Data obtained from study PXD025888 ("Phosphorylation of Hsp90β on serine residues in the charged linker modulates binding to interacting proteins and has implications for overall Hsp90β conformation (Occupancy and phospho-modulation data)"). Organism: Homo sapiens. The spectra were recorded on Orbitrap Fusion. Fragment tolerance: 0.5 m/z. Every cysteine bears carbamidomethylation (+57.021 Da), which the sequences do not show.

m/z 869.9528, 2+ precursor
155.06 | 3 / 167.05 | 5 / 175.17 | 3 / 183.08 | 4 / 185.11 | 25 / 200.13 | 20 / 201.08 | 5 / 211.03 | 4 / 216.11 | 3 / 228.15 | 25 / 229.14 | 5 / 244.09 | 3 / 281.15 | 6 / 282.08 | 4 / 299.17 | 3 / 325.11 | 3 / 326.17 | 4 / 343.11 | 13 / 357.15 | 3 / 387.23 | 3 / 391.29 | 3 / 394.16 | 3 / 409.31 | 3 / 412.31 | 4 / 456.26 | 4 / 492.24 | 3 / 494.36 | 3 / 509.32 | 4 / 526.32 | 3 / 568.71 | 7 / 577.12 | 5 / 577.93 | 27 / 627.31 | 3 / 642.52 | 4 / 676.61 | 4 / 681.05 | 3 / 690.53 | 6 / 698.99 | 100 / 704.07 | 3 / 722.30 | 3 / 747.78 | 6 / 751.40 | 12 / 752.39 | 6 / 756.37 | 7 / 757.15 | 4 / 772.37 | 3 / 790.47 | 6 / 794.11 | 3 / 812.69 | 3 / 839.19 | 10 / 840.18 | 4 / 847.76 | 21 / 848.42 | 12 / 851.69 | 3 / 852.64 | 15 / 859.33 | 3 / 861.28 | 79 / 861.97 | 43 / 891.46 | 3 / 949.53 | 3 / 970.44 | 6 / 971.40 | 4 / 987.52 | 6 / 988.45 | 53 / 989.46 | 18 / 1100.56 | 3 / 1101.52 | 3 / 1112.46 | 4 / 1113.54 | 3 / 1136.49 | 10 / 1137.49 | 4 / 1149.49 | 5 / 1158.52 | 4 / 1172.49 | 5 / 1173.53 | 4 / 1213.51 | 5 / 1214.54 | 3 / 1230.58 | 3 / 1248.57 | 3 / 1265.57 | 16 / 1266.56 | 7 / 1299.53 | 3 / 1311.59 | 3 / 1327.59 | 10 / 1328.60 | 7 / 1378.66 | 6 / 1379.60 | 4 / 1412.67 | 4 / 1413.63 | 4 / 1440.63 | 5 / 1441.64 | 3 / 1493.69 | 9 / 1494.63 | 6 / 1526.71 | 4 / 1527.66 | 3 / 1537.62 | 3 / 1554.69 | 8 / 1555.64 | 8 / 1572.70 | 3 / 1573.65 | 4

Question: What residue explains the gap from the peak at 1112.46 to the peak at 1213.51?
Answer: The separation is 101.05, consistent with threonine (T) at residue mass 101.05.

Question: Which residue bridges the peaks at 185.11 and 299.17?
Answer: The gap comes to 114.06. The residue that fits is asparagine (N), residue mass 114.04.

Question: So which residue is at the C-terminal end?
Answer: R = arginine.

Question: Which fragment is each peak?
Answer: 185.11: y1, 299.17: y2, 412.31: y3, 526.32: y4, 627.31: y5, 790.47: y6, 891.46: y7, 988.45: y8, 577.93: y9²⁺, 698.99: y11²⁺, 756.37: y12²⁺, 228.15: b2, 343.11: b3, 456.26: b4, 751.40: b6, 848.42: b7, 949.53: b8, 1112.46: b9, 1213.51: b10, 1327.59: b11, 1440.63: b12, 1554.69: b13, 167.05: y1-H2O, 281.15: y2-H2O, 394.16: y3-H2O, 509.32: y4-NH3, 772.37: y6-H2O, 970.44: y8-H2O, 1136.49: y9-H2O, 1265.57: y10-H2O, 1378.66: y11-H2O, 1493.69: y12-H2O, 211.03: b2-NH3, 325.11: b3-H2O, 326.17: b3-NH3, 1537.62: b13-NH3, 200.13: a2, 1412.67: a12, 1526.71: a13, 861.28: p-H2O²⁺, 752.39: b6 isotope, 989.46: y8 isotope, 1113.54: b9 isotope, 1214.54: b10 isotope, 1328.60: b11 isotope, 1441.64: b12 isotope, 1555.64: b13 isotope

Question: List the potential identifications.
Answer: NLDIER[Label:13C(6)15N(4)]PTYTNLNR[Label:13C(6)15N(4)] (99%)

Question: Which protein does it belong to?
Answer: Tubulin alpha-1A chain (TUBA1A, Q71U36), residues 216 to 229; it is shared, with other genes numbering 8.

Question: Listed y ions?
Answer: y1, y2, y3, y4, y5, y6, y7, y8, y9, y11 and y12.

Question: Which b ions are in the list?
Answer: b2, b3, b4, b6, b7, b8, b9, b10, b11, b12 and b13.